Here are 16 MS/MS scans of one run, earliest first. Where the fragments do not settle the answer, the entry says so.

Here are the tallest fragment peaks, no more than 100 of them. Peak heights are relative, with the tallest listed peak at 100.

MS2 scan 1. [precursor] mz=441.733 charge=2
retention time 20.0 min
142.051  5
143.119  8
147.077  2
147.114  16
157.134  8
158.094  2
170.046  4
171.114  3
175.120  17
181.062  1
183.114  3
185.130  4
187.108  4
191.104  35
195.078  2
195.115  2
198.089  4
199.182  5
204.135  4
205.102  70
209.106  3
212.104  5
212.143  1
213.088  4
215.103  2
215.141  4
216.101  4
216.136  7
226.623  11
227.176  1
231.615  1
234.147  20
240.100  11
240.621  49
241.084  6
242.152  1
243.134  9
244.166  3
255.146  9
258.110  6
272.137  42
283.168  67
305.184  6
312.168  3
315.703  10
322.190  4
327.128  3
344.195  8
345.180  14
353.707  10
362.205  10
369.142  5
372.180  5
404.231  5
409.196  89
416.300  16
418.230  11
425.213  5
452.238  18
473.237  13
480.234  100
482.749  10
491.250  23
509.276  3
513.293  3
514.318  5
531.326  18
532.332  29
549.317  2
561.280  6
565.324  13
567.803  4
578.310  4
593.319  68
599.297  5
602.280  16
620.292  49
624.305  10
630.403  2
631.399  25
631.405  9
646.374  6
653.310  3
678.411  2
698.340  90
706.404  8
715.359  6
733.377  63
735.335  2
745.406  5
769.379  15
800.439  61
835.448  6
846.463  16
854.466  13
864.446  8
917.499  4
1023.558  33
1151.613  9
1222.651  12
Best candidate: no reliable match
Neutral mass: 881.451 Da

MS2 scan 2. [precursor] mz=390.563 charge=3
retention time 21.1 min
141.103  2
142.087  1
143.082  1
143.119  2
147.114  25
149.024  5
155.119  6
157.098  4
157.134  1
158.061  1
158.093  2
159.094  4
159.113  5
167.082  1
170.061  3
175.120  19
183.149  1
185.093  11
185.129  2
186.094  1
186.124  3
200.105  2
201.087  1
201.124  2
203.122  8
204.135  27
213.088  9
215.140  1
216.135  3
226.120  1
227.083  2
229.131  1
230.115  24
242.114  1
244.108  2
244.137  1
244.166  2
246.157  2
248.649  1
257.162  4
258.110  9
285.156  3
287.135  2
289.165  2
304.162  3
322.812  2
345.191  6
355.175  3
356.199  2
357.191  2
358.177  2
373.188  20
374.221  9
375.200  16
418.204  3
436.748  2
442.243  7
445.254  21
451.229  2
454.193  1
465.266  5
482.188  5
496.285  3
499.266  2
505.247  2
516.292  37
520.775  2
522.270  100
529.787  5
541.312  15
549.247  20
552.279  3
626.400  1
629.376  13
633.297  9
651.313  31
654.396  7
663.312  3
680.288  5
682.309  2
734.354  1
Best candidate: [+57.0215]-KAQGVLAAQAR
Confidence in the match: about even, 55%
Alternative assignments: K[+57.0215]AQGVLAAQAR (less likely, 35%)
From protein: Laminin subunit beta-2 (LAMB2, P55268) | Position in protein: 1720-1730 | Neutral mass: 1168.667 Da
Ion assignments (top candidate): y1 175.120; y2 246.157; y3 374.221; y4 445.254; y5 516.292; y6 629.376; b1 186.124; b2 257.162; b4 442.243; b5 541.312; b6 654.396; y1-NH3 158.093; y2-NH3 229.131; y3-NH3 357.191; y5-NH3 499.266; a6 626.400; int(QGV) 285.156

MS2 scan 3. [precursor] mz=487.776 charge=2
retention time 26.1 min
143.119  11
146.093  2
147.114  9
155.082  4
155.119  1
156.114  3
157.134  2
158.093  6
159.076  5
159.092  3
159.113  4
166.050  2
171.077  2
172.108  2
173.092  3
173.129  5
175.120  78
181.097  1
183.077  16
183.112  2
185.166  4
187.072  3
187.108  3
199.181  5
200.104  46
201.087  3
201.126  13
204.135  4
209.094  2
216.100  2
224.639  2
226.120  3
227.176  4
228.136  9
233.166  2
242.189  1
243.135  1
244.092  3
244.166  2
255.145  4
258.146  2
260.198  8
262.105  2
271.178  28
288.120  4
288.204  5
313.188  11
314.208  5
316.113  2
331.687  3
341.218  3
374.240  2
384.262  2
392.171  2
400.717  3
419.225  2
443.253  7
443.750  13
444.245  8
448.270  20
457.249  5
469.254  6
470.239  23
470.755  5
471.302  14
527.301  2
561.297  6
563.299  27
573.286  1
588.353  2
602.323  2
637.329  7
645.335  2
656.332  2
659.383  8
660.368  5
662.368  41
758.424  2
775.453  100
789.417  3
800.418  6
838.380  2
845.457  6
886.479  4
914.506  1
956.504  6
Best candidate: AQLVDMK[+14.0157]R
Confidence in the match: highly likely, 85%
Alternative assignments: something unlisted (less likely, 15%)
Modifications: methylation on K7 | Bond coverage: 5 of 7 | From protein: Fibrinogen alpha chain (FGA, P02671) | Position in protein: 161-168 | Neutral mass: 973.537 Da | Residues whose order the peaks leave open: A1-Q2, M6-K7
Ion assignments: y1 175.120; y3 448.270; y4 563.299; y5 662.368; y5++ 331.687; y6 775.453; b2 200.104; b3 313.188; y1-NH3 158.093; y5-NH3 645.335; y6-NH3 758.424; y7-NH3 886.479; y7-H2O++ 443.253; y7-NH3++ 443.750; b2-NH3 183.077; a2 172.108; int(QLV) 341.218

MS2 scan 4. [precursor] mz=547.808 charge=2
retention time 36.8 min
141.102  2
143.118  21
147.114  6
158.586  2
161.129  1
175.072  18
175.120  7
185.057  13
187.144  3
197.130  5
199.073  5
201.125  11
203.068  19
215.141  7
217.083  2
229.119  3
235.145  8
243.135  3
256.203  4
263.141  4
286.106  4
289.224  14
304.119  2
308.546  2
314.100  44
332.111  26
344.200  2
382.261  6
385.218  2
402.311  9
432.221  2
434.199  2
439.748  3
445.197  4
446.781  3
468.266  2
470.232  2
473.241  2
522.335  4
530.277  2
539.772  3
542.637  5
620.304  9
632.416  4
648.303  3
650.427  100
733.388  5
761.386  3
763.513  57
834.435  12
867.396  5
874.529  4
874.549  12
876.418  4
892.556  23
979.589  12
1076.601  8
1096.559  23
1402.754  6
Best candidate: DSEITFIKK[+14.0157]
Confidence in the match: about even, 55%
Alternative assignments: DSEITFIK[+14.0157]K (less likely, 35%)
From protein: Complement C5 (C5, P01031) | Position in protein: 1595-1603 | Neutral mass: 1093.601 Da
Ion assignments (top candidate): y1 161.129; y2 289.224; y3 402.311; y5 650.427; y6 763.513; y6++ 382.261; y7 892.556; y7++ 446.781; y8 979.589; b2 203.068; b3 332.111; b4 445.197; y1-H2O 143.118; y5-H2O 632.416; y7-H2O 874.549; b2-H2O 185.057; b3-H2O 314.100; a2 175.072; a3 304.119; int(IT-CO) 187.144; int(IT-H2O) 197.130; int(SE-H2O) 199.073; int(IT) 215.141; int(SE) 217.083; int(EI) 243.135

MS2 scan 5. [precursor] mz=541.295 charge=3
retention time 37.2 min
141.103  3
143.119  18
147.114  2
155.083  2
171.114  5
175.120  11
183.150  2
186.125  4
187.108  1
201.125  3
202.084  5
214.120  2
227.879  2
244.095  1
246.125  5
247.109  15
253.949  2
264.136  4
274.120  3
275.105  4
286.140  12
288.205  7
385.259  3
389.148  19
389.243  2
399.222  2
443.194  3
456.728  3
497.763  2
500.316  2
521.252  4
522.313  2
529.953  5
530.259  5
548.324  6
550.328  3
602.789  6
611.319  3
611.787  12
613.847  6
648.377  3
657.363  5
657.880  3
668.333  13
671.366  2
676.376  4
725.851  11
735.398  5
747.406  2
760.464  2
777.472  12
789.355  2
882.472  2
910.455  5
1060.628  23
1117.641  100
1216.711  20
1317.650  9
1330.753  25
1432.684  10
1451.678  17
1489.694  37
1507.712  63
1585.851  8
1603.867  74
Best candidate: QYNVGPSVSK[+14.0157]YPLR
Confidence in the match: highly likely, 90%
Modifications: methylation on K10 | Bond coverage: 10 of 13 | From protein: Fibronectin (FN1, P02751) | Position in protein: 1041-1054 | Neutral mass: 1620.863 Da | Residues whose order the peaks leave open: P6-V8, S9-K10
Ion assignments: y1 175.120; y2 288.205; y3 385.259; y4 548.324; y6 777.472; y6++ 389.243; y9 1060.628; y10 1117.641; y11 1216.711; y12 1330.753; y13++ 747.406; y10-H2O++ 550.328; y12-NH3++ 657.363; b2-H2O 274.120; b2-NH3 275.105; b3-NH3 389.148; b12-NH3 1317.650; a2 264.136; int(PSVSK[+14.0157]Y) 676.376

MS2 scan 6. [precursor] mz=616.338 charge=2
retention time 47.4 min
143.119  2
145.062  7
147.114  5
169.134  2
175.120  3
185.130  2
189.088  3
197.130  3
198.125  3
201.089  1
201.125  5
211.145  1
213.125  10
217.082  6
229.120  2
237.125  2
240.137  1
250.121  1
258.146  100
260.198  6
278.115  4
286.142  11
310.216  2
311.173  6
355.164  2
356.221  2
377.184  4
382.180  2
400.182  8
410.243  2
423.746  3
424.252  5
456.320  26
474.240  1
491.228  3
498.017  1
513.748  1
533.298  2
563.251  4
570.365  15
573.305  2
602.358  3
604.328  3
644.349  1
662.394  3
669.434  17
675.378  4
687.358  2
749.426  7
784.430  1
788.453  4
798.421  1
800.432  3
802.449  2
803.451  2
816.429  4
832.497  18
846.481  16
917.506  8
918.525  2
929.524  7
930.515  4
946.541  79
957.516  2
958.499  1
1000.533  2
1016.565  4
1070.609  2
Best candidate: [+57.0215]-DINYVNPVIK
Confidence in the match: more likely than not, 65%
Alternative assignments: something unlisted (less likely, 35%)
Neutral mass: 1230.661 Da
Ion assignments: y1 147.114; y2 260.198; y4 456.320; y5 570.365; y6 669.434; y7 832.497; y8 946.541; b2 286.142; b3 400.182; b4 563.251; a1 145.062; a2 258.146; int(PV-CO) 169.134; int(PV) 197.130; int(NY-CO) 250.121; int(NY) 278.115; int(PVI) 310.216; int(VNP) 311.173; int(NYV) 377.184; int(VNPV) 410.243; int(YVNP) 474.240; int(NYVN) 491.228

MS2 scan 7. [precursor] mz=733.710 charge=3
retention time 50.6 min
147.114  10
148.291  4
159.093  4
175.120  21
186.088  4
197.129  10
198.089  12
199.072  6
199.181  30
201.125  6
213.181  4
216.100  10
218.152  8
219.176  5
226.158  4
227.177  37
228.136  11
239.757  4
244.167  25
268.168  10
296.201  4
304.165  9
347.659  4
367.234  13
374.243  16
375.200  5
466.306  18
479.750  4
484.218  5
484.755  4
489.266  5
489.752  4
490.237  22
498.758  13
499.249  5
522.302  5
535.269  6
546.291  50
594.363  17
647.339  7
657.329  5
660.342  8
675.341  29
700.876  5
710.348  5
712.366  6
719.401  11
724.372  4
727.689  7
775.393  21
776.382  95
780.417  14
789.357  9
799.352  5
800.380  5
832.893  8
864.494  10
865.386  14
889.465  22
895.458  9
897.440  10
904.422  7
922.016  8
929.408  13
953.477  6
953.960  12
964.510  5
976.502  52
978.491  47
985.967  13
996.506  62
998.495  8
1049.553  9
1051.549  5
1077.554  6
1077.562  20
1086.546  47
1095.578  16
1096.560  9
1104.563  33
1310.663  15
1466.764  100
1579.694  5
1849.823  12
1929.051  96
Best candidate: VPVAVQGEDTVQSLTQ[+0.9840]GDGVAK
Confidence in the match: highly likely, 95%
Modifications: deamidation on Q16 | Bond coverage: 18 of 21 | From protein: Complement C3 (C3, P01024) | Position in protein: 387-408 | Neutral mass: 2198.108 Da | Residues whose order the peaks leave open: V1-P2, G7-E8, G19-V20
Ion assignments: y1 147.114; y2 218.152; y4 374.243; y5 489.266; y6 546.291; y7 675.341; y8 776.382; y9 889.465; y10 976.502; y11 1104.563; y14++ 710.348; b2 197.129; b3 296.201; b4 367.234; b5 466.306; b6 594.363; b8 780.417; b9 895.458; b10 996.506; b11 1095.578; b13 1310.663; y2-NH3 201.125; y7-H2O 657.329; y10-H2O++ 479.750; y11-H2O 1086.546; b10-H2O 978.491; b11-H2O 1077.554; int(QG) 186.088; int(QS-H2O) 198.089; int(QS) 216.100; int(VQ) 228.136; int(PVA) 268.168

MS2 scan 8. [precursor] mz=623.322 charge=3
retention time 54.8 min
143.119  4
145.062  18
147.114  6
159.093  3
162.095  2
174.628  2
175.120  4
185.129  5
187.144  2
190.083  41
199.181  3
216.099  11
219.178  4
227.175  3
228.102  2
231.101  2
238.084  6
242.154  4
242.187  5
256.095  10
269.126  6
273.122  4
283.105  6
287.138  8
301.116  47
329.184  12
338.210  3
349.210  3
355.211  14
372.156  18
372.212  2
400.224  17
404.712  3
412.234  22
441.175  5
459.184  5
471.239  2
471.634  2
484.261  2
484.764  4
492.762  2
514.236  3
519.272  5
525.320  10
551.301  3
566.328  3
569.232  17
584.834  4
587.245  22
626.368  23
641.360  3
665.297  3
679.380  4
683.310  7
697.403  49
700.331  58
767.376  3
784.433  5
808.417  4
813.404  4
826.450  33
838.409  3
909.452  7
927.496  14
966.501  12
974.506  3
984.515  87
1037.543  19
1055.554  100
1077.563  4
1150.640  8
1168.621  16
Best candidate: [+57.0215]-DQASQLLAGTEATLGHAK
Confidence in the match: more likely than not, 75%
Alternative assignments: something unlisted (less likely, 25%)
Neutral mass: 1866.944 Da
Ion assignments: y1 147.114; y3 355.211; y4 412.234; y5 525.320; y6 626.368; y7 697.403; y7++ 349.210; y8 826.450; y9 927.496; y10 984.515; y10++ 492.762; y11 1055.554; y13++ 641.360; y16++ 784.433; b2 301.116; b3 372.156; b4 459.184; b5 587.245; b6 700.331; b7 813.404; y10-H2O 966.501; y11-H2O 1037.543; y11-H2O++ 519.272; y12-H2O 1150.640; b2-H2O 283.105; b4-H2O 441.175; b5-H2O 569.232; b6-NH3 683.310; a1 145.062; a2 273.122; int(LA) 185.129; int(LL-CO) 199.181; int(SQ) 216.099; int(LL) 227.175; int(TE) 231.101; int(QAS-H2O) 269.126; int(QAS) 287.138; int(SQL) 329.184; int(ASQL) 400.224

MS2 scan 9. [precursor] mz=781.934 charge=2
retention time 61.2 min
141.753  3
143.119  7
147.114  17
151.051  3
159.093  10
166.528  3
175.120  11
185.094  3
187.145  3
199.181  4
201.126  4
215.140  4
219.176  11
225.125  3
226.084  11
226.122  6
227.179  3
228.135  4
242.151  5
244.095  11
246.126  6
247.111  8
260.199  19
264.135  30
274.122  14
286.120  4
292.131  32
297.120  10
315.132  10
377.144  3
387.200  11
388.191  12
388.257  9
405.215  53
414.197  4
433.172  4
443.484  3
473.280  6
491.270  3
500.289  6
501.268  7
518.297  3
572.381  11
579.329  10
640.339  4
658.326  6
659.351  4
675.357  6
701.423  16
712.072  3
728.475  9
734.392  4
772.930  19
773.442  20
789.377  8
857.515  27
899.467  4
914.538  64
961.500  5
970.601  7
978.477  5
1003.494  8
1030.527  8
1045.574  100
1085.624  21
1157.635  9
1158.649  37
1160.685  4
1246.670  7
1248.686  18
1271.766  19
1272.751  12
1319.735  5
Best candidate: QYLIMGK[+27.9949]EALQIK
Confidence in the match: highly likely, 90%
Modifications: formylation on K7 | Bond coverage: 10 of 12 | From protein: Complement C5 (C5, P01031) | Position in protein: 1616-1628 | Neutral mass: 1561.853 Da | Residues whose order the peaks leave open: Q1-Y2, A9-L10
Ion assignments: y1 147.114; y2 260.199; y3 388.257; y5 572.381; y6 701.423; y7 857.515; y8 914.538; y9 1045.574; y10 1158.649; b2 292.131; b3 405.215; b4 518.297; b2-H2O 274.122; b3-H2O 387.200; b3-NH3 388.191; b4-H2O 500.289; b4-NH3 501.268; a2 264.135; precursor-H2O++ 772.930; int(LI-CO) 199.181; int(LI) 227.179; int(LQ) 242.151; int(GK[+27.9949]EA) 414.197

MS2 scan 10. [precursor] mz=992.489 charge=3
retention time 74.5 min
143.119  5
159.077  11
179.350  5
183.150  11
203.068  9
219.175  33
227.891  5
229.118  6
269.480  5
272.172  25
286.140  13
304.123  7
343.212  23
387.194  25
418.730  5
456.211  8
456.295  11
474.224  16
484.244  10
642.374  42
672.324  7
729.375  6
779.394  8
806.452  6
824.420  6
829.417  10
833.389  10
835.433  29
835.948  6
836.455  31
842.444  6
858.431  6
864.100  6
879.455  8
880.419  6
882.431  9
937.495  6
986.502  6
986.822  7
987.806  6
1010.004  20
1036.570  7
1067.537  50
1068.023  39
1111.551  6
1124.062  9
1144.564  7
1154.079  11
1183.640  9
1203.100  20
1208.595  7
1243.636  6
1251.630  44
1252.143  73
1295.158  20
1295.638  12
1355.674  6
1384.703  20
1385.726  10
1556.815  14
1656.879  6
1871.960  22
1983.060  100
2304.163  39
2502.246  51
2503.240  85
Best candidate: TGLDSPTGIDFSDITANSFTVH[+57.0215]WIAPR
Confidence in the match: highly likely, 90%
Modifications: carbamidomethylation on H22 | Bond coverage: 19 of 26 | From protein: Fibronectin (FN1, P02751) | Position in protein: 1447-1473 | Neutral mass: 2974.445 Da | Residues whose order the peaks leave open: T1-G2, L3-D4, S12-D13, T15-A16, N17-S18, T20-V21, P26-R27
Ion assignments: y2 272.172; y3 343.212; y4 456.295; y5 642.374; y6 836.455; y6++ 418.730; y8 1036.570; y9 1183.640; y11 1384.703; y13 1556.815; y14++ 835.433; y16 1871.960; y17++ 1010.004; y18++ 1067.537; y19++ 1124.062; y20 2304.163; y21++ 1203.100; y22 2502.246; y22++ 1251.630; y23++ 1295.158; b2 159.077; b4 387.194; b5 474.224; b7 672.324; b5-H2O 456.211; b9-H2O 824.420; precursor-H2O+++ 986.502; precursor-NH3+++ 986.822; int(DS) 203.068; int(LD) 229.118; int(GLD) 286.140; int(PTGID) 484.244; y22 13C 2503.240

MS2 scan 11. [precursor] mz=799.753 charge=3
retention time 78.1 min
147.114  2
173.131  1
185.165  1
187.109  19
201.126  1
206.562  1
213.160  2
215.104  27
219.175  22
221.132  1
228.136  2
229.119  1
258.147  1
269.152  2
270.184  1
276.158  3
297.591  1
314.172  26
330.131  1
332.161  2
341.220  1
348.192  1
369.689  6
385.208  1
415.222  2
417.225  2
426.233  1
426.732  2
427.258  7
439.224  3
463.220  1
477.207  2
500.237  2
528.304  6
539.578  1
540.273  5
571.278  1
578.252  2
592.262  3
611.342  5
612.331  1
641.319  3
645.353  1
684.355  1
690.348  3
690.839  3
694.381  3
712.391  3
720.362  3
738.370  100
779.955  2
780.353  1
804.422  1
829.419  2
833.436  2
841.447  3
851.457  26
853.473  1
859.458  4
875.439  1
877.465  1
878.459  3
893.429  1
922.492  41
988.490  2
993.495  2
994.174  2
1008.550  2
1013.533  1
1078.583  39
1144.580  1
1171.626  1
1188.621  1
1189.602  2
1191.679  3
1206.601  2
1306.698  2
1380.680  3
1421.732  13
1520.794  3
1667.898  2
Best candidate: DVVLTTTFVDDIK[+27.9949]ALPTTYEK
Confidence in the match: highly likely, 90%
Modifications: formylation on K13 | Bond coverage: 17 of 20 | From protein: Complement component C9 (C9, P02748) | Position in protein: 312-332 | Neutral mass: 2396.237 Da | Residues whose order the peaks leave open: D1-V2, T6-F8
Ion assignments: y1 147.114; y2 276.158; y3 439.224; y4 540.273; y5 641.319; y6 738.370; y6++ 369.689; y7 851.457; y7++ 426.233; y8 922.492; y9 1078.583; y10 1191.679; y11 1306.698; y12 1421.732; y13 1520.794; b2 215.104; b3 314.172; b4 427.258; b5 528.304; b8 877.465; b11 1206.601; y2-H2O 258.147; y6-H2O 720.362; y7-H2O 833.436; y7-H2O++ 417.225; b6-H2O 611.342; b7-H2O 712.391; b8-H2O 859.458; a2 187.109; int(VL-CO) 185.165; int(DI-CO) 201.126; int(VL) 213.160; int(K[+27.9949]A) 228.136; int(DI) 229.119; int(IK[+27.9949]) 270.184; int(VDD) 330.131; int(IK[+27.9949]A) 341.220; int(TFV) 348.192; int(DIK[+27.9949]) 385.208; int(TFVD) 463.220; int(DDIK[+27.9949]) 500.237; int(PTTYE) 592.262

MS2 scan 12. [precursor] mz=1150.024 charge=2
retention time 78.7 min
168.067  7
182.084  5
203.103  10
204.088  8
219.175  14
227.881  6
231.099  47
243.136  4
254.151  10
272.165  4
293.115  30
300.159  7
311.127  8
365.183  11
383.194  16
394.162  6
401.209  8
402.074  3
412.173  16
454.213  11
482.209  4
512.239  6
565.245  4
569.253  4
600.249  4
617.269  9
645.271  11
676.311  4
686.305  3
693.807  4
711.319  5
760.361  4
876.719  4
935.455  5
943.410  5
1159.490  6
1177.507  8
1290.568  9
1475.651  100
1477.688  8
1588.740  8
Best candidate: YGGGFYSTQDTINAIEGLTEY
Confidence in the match: highly likely, 90%
Modifications: none | Bond coverage: 9 of 20 | From protein: Complement C5 (C5, P01031) | Position in protein: 1280-1300 | Neutral mass: 2298.033 Da | Residues whose order the peaks leave open: Y1-F5, S7-T11, N13-A14, E16-L18
Ion assignments: y1 182.084; y2 311.127; y3 412.173; y6 711.319; b5 482.209; b6 645.271; b11 1177.507; b12 1290.568; b14 1475.651; b15 1588.740; y2-H2O 293.115; y3-H2O 394.162; b9-H2O 943.410; b11-H2O 1159.490; a5 454.213; int(TE-CO) 203.103; int(TE) 231.099; int(IE) 243.136; int(IEG) 300.159; int(EGLT) 401.209

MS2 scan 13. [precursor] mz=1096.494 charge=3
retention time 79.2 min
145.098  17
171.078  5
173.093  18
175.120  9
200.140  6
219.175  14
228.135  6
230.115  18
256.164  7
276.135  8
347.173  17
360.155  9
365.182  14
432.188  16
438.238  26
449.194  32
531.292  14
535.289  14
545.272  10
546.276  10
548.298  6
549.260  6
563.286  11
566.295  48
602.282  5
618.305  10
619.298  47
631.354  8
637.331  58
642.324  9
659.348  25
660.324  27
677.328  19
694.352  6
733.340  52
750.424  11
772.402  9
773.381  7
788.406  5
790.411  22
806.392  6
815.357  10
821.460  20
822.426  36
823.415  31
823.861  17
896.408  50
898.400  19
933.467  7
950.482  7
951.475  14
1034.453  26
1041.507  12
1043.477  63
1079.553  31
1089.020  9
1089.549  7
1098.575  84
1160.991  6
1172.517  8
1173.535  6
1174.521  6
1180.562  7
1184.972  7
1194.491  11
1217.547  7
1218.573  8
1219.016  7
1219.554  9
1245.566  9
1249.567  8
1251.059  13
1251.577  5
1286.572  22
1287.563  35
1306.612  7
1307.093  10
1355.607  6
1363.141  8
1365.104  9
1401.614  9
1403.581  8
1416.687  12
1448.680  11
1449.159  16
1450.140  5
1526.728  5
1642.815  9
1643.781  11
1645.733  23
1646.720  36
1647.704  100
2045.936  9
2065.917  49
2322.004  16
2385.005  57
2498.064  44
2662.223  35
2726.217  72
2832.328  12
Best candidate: TAGYGINILGM[+15.9949]DPLSTPFDNEFYNGLC[+57.0215]NR with a sodium ion in place of a proton (+21.982 Da) (unlocalised)
Confidence in the match: more likely than not, 80%
Alternative assignments: TAGYGINILGMDP[+15.9949]LSTPFDNEFYNGLC[+57.0215]NR plus a sodium ion in place of a proton (+21.982 Da), site not determined (less likely, 5%)
From protein: Complement component C9 (C9, P02748) | Position in protein: 155-183 | Neutral mass: 3286.460 Da
Ion assignments (top candidate): y1 175.120; y3 449.194; y5 619.298; y6 733.340; y7 896.408; y8 1043.477; y9 1172.517; y10 1286.572; y17 2065.917; y20 2385.005; y21 2498.064; b2 173.093; b3 230.115; b6 563.286; b7 677.328; b8 790.411; b25 2726.217; b5-H2O 432.188; b6-H2O 545.272; b8-H2O 772.402; b8-NH3 773.381; b11-H2O 1089.549; b25-CH4SO 2662.223; a2 145.098; a6 535.289

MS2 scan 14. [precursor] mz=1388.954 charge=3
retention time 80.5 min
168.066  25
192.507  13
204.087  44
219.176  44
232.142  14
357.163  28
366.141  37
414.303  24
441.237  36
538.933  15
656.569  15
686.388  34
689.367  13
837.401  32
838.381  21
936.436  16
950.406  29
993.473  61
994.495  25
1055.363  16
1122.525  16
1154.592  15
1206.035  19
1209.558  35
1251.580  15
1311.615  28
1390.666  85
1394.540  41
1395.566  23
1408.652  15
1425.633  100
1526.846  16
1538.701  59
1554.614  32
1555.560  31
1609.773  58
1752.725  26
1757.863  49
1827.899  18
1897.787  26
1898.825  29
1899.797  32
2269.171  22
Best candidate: none found
Neutral mass: 4163.840 Da

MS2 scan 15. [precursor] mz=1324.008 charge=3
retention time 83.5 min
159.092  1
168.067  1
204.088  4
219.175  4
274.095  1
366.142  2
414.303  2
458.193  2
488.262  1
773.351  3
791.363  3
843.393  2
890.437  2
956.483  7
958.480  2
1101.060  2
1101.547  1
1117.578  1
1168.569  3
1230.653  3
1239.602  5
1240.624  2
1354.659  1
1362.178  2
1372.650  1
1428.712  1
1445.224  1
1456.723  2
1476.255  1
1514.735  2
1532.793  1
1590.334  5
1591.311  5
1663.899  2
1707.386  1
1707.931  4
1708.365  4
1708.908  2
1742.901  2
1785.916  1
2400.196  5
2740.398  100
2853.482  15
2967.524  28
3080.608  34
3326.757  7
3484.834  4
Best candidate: VDDGVASFVLNLPSGVTVLEFNVK[+14.0157]TDAPDLPEENQAR
Confidence in the match: less likely, 30%
Alternative assignments: VDDGVASFVLNLPSGVTVLE[+14.0157]FNVKTDAPDLPEENQAR (less likely, 5%); something unlisted (more likely than not, 65%)
Neutral mass: 3969.002 Da
Ion assignments (top candidate): y4 488.262; y7 843.393; y8 956.483; y10 1168.569; y11 1239.602; y12 1354.659; y21 2400.196; y25 2740.398; y26 2853.482; y27 2967.524; y28 3080.608; y29++ 1590.334; y30 3326.757; y30++ 1663.899; y31++ 1707.386; y32 3484.834; y32++ 1742.901; b8 791.363; b9 890.437; b11 1117.578; b12 1230.653; y25-NH3++ 1362.178; b8-H2O 773.351

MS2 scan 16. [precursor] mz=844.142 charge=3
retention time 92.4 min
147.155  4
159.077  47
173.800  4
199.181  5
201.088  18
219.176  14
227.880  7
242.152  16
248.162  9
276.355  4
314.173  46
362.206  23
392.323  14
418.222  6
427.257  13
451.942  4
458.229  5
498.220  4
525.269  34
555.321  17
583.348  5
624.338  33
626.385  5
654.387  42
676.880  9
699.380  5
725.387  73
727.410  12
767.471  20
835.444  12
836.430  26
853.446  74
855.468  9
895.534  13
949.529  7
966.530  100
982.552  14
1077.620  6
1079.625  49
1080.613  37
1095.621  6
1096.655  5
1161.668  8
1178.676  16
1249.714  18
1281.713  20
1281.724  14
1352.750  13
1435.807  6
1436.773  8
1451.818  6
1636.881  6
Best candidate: AELLQVLQSLE[+57.0215]AVLIQTVYNTK
Confidence in the match: more likely than not, 75%
Alternative assignments: something unlisted (less likely, 25%)
Neutral mass: 2529.404 Da
Ion assignments: y2 248.162; y3 362.206; y4 525.269; y5 624.338; y6 725.387; y7 853.446; y8 966.530; y9 1079.625; y10 1178.676; y11 1249.714; b2 201.088; b3 314.173; b4 427.257; b5 555.321; b6 654.387; b7 767.471; b8 895.534; b9 982.552; b11 1281.713; b12 1352.750; b13 1451.818; y7-H2O 835.444; y7-H2O++ 418.222; y10-NH3 1161.668; int(LQ) 242.152; int(SLE[+57.0215]A) 458.229

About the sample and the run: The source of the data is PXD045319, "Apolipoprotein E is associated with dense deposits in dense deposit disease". The biological material was derived from Homo sapiens. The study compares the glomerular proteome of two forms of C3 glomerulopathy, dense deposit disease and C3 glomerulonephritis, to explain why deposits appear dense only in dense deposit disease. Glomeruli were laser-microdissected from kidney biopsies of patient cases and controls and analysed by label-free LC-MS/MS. Conditions of this sample: material: laser-microdissected glomeruli (FFPE kidney biopsy); clinical group: dense deposit disease. Digestion enzyme: trypsin.